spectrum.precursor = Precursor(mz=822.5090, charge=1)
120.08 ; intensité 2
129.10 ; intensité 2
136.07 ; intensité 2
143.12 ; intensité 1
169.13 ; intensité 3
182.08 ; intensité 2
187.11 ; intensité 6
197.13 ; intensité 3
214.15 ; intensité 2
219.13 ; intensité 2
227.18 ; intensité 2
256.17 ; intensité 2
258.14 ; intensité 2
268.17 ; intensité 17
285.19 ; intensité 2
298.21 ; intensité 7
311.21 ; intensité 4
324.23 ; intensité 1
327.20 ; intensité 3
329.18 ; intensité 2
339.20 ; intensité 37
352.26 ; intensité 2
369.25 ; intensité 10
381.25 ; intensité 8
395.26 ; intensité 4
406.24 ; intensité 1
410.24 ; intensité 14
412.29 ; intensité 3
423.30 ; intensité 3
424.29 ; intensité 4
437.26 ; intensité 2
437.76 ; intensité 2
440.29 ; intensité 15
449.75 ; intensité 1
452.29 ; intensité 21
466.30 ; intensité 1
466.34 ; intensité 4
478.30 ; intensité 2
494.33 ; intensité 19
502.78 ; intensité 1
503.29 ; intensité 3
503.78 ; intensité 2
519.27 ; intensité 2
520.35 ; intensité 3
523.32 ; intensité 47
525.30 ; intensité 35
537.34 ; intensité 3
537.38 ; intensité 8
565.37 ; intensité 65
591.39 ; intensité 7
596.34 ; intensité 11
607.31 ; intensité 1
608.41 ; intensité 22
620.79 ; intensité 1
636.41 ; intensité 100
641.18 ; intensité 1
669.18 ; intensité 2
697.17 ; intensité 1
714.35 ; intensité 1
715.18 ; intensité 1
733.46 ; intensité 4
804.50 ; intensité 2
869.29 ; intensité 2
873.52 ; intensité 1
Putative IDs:
- LLAPVAAPA: 0.95
Mods: none
Formula: C39H67N9O10
Theoretical neutral mass: 821.5011 Da
Precursor error: +0.8 ppm
Cleavages seen: 7 of 8
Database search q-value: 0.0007
Fragment annotation: 636.41 b7 | 565.37 b6 | 339.20 int APVA | 525.30 y6 | 608.41 a7 | 494.33 b5 | 268.17 int APV | 596.34 y7 | 381.25 int LAPV | 537.38 a6 | 298.21 b3 | 187.11 y2 | 466.34 a5 | 395.26 b4 | 733.46 b8 | 197.13 int PV | 169.13 int PV-CO | 258.14 y3 | 227.18 b2 | 329.18 y4 | 804.50 precursor-H2O

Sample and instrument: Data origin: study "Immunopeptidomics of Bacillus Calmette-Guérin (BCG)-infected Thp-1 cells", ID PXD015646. Sample conditions: organism: Homo sapiens infected with Mycobacterium bovis BCG; strain: THP-1; material: macrophage-like cells (PMA-differentiated); treatment: infection with BCG-GFP; extract: HLA class I-bound peptides (W6/32 immunoprecipitation); fraction: pooled odd HPLC fractions. The experiment did not involve protease digestion of the sample. The instrument in this experiment was Orbitrap Fusion Lumos.